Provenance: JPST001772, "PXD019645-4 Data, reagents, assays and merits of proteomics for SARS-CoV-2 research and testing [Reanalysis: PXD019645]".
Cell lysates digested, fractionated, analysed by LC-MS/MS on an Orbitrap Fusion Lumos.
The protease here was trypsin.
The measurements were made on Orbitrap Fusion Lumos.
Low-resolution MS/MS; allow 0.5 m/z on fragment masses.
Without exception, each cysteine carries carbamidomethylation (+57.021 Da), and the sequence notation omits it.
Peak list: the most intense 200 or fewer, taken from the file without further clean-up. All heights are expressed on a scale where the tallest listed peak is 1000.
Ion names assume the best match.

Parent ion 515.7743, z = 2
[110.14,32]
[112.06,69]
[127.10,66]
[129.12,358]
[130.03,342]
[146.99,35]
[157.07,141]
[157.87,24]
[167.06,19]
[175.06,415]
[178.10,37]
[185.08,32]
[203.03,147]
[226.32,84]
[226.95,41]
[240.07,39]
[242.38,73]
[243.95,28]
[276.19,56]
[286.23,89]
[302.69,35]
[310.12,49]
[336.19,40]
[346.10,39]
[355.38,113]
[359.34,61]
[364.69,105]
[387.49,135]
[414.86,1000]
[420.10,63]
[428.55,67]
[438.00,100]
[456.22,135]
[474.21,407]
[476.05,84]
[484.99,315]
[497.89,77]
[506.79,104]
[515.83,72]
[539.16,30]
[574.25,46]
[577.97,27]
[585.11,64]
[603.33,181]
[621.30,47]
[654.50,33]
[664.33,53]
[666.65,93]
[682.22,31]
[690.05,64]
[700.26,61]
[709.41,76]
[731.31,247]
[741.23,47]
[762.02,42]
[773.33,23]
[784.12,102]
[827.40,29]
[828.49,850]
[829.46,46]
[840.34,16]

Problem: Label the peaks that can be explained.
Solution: 146.99: y1+ +K, 276.19: y2+ +E, 474.21: y4+ +PT, 603.33: y5+ +E, 731.31: y6+ +K, 828.49: y7+ +P, 414.86: y7++, 203.03: b2+ +TT, 129.12: y1-H2O+, 185.08: b2-H2O+, 539.16: b5-H2O+, 175.06: a2+, 456.22: y4-H2O+ or y8-H2O++, 506.79: parent-H2O++, 829.46: y7+ 13C

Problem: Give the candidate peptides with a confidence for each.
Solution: TTPKEPTEK
Probability: 0.99